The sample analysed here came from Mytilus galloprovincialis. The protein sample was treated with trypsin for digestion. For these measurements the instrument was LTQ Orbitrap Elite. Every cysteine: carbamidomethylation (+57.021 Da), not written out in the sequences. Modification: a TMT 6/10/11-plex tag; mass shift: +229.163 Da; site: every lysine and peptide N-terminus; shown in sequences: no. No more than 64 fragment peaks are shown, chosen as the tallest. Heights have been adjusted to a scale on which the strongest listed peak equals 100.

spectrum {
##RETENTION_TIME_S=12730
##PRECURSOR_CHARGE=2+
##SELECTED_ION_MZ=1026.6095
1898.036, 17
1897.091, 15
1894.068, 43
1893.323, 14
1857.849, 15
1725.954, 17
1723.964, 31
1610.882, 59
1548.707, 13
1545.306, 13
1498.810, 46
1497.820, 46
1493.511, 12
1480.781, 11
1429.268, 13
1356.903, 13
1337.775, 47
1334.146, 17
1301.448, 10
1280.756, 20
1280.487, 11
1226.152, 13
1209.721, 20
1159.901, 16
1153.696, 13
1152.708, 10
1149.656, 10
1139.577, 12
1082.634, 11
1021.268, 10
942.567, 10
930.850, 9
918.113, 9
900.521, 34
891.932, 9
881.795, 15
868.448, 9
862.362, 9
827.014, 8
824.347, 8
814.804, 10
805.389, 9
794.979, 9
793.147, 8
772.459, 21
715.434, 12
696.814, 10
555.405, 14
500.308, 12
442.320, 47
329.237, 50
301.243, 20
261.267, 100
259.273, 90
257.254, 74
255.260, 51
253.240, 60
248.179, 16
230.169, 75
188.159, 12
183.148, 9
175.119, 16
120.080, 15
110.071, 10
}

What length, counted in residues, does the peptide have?
18 residues.

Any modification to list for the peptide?
No, nothing to report.

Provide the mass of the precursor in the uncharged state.
Multiplying (m/z − 1.00728) by 2 gives a neutral mass of 2051.204 Da.

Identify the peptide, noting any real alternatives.
VLICGAGPIGLVNVLTAR
Assignment confidence: very high

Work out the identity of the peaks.
175.119,y1
942.567,y9
1152.708,y11
1209.721,y12
1337.775,y14
1497.820,y15
1610.882,y16
1723.964,y17
329.237,b1
442.320,b2
555.405,b3
715.434,b4
772.459,b5
900.521,b7
1280.756,b11
1480.781,y15-NH3
1149.656,b10-H2O
301.243,a1
230.169,intact tag

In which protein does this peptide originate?
Sorbitol dehydrogenase (MGAL_10B043814, A0A8B6C0Z1), residues 172 to 189.

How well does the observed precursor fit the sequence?
Since the calculated m/z is 1026.6137, the error works out to -4.1 ppm.